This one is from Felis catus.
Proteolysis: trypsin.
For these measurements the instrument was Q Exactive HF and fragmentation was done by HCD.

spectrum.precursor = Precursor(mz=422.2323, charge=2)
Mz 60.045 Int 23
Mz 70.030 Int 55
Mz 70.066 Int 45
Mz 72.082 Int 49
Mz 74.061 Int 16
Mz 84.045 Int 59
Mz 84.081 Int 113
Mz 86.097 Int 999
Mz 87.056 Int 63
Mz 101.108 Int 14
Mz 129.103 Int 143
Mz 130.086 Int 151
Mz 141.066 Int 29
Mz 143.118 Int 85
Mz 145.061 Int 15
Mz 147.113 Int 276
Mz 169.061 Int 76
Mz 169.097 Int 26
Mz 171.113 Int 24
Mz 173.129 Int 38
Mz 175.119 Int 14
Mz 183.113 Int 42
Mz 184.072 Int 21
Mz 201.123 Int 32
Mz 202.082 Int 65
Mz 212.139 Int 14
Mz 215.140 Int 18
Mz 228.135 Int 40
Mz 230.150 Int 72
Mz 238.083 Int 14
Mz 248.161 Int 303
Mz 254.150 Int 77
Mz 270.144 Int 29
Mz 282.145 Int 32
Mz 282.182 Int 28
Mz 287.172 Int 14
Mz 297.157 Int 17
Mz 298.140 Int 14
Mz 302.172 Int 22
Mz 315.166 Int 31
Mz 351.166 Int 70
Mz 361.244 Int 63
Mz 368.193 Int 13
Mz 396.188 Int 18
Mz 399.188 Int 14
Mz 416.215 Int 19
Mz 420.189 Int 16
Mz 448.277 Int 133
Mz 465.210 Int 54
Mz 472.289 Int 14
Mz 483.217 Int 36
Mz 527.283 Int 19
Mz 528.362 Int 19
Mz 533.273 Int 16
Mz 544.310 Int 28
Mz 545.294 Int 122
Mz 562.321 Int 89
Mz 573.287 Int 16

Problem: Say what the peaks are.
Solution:
mz,ion
147.113,y_1
248.161,y_2
361.244,y_3
448.277,y_4
562.321,y_5
169.061,b_2
282.145,b_3
396.188,b_4
483.217,b_5
129.103,y_1-H2O
130.086,y_1-NH3
230.150,y_2-H2O
544.310,y_5-H2O
545.294,y_5-NH3
465.210,b_5-H2O
84.045,a_1
141.066,a_2
254.150,a_3
368.193,a_4
143.118,GL-CO internal
171.113,GL internal
173.129,SL-CO internal
183.113,SL-H2O internal
184.072,NS-H2O internal
201.123,SL internal
202.082,NS internal
215.140,LT internal
228.135,LN internal
297.157,LNS-H2O internal
302.172,SLT internal
315.166,LNS internal
416.215,NSLT internal
60.045,immonium S
74.061,immonium T
84.081,immonium K-NH3
86.097,immonium L/I
87.056,immonium N
101.108,immonium K

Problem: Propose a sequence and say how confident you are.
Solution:
1. (-17.03)-QGLNSLTK	very strong

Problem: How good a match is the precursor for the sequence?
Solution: Computed m/z 422.2322, giving +0.3 ppm error.

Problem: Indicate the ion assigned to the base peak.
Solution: That's immonium L/I at m/z 86.097, in other words the immonium ion of leucine or isoleucine.